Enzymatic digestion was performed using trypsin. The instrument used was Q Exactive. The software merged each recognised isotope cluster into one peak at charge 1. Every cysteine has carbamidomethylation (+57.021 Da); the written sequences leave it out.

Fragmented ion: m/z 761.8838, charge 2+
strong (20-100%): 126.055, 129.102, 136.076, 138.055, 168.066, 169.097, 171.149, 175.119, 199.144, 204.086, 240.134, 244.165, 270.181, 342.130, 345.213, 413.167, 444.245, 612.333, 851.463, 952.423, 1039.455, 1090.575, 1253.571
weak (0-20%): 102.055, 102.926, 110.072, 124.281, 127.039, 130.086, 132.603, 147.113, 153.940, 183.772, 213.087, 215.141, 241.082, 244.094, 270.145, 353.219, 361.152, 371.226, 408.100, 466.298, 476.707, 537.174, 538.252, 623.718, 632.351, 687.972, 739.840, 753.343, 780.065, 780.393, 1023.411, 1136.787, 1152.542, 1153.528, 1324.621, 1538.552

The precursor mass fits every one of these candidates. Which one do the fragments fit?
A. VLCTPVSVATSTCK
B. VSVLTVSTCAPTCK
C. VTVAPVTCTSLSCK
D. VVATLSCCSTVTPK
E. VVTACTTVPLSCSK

Which one? D, VVATLSCCSTVTPK.

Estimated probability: 99%
Marked peaks: 147.113 (y1); 244.165 (y2); 345.213 (y3); 632.351 (y6); 952.423 (y8); 476.707 (y8^2+); 1039.455 (y9); 1152.542 (y10); 1253.571 (y11); 1324.621 (y12); 199.144 (b2); 270.181 (b3); 371.226 (b4); 129.102 (y1-H2O); 130.086 (y1-NH3); 353.219 (b4-H2O); 466.298 (b5-H2O); 171.149 (a2); 361.152 (int LSC); 408.100 (int SCC)